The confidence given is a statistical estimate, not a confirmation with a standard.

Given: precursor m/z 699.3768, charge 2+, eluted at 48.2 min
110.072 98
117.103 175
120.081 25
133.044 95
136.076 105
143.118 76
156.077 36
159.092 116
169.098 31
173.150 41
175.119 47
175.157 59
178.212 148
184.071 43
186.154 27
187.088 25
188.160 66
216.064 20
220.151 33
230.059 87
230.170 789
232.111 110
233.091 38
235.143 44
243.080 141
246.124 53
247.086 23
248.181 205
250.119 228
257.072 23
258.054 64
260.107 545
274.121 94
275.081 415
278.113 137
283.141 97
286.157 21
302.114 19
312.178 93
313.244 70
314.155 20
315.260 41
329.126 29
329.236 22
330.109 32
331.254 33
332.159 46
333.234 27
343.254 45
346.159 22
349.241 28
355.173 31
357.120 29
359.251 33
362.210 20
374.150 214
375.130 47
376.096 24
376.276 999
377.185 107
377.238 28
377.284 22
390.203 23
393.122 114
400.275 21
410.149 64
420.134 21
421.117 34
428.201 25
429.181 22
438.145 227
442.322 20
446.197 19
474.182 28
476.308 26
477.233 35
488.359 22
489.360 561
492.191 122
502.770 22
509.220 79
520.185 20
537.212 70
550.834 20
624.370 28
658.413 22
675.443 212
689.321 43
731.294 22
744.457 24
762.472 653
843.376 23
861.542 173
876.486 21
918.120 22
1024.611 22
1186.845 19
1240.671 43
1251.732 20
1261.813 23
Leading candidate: VC[Carbamidomethyl]NYVSWIK[TMT6plex]
How sure: 0.99
PTMs: carbamidomethylation on C2 and a TMT 6/10/11-plex tag on K9 | Share of listed intensity explained: 65% | Bonds covered: 7 of 8 | Protein: Serine protease 1 (PRSS1, P00760) | Location: 232-240 | Measured neutral mass: 1396.739 Da
Peak assignments:
* 376.276 = y1
* 230.170 = cleaved tag
* 762.472 = y4
* 489.360 = y2
* 260.107 = b2
* 275.081 = internal-C[Carbamidomethyl]N
* 250.119 = internal-NY-CO
* 438.145 = internal-C[Carbamidomethyl]NY
* 374.150 = b3
* 675.443 = y3
* 861.542 = y5
* 278.113 = internal-NY
* 159.092 = imm W
* 232.111 = a2
* 377.185 = internal-NYV
* 136.076 = imm Y
* 133.044 = imm C(cam)
* 274.121 = internal-SW
* 509.220 = a4
* 537.212 = b4
* 246.124 = internal-SW-CO
* 359.251 = y1-NH3
* 357.120 = b3-NH3
* 744.457 = y4-H2O
* 247.086 = internal-C[Carbamidomethyl]N-CO
* 1024.611 = y6
* 658.413 = y3-NH3
* 520.185 = b4-NH3

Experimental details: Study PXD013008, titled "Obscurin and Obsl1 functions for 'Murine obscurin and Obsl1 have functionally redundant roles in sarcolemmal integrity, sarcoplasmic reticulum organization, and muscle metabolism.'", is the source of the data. Sample species: Mus musculus. Recorded for this sample: run type: fraction series; material: soleus muscle. Proteins were digested with trypsin. The mass spectrometer used was LTQ Orbitrap Elite, with HCD as the fragmentation method.